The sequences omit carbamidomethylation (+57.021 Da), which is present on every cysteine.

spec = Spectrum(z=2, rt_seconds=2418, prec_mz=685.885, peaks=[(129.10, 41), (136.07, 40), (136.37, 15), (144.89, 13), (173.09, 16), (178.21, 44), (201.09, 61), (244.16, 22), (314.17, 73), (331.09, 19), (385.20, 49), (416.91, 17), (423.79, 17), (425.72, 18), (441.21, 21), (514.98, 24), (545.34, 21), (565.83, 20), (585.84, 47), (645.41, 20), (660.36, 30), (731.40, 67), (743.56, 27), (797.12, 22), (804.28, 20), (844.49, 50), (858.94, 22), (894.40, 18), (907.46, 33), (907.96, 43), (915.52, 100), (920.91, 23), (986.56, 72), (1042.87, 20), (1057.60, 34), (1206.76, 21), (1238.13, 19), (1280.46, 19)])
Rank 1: AELAAALADIERK
Match confidence: 99%
Other contenders: nothing close
Modifications: none | Formula: C59H103N17O20 | Calculated mass: 1369.7565 Da | Bond coverage: 8 of 12 | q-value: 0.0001 | Source protein: Hexapeptide transferase family protein (MSMEI_1024, I7FB24) | Protein's organism: Mycolicibacterium smegmatis
Assignments:
m/z 129.10: y1-H2O
m/z 173.09: a2
m/z 201.09: b2
m/z 314.17: b3
m/z 385.20: b4
m/z 545.34: y4
m/z 585.84: y11 2+
m/z 660.36: y5
m/z 731.40: y6
m/z 844.49: y7
m/z 915.52: y8
m/z 986.56: y9
m/z 1057.60: y10

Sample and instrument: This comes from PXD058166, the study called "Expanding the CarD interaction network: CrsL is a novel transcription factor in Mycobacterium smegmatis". The specimen is from Mycolicibacterium smegmatis. Sample conditions: material: cells; genotype: ApeB-FLAG; treatment: anhydrotetracycline induction; dose: 10 ng/mL anhydrotetracycline; time: stationary phase (24 h); medium: Middlebrook 7H9 with 0.2% glycerol and 0.05% Tween 80; extract: anti-FLAG immunoprecipitation eluate. The peptides come from proteins digested with trypsin. Instrument: Orbitrap Fusion Lumos; fragmentation: HCD.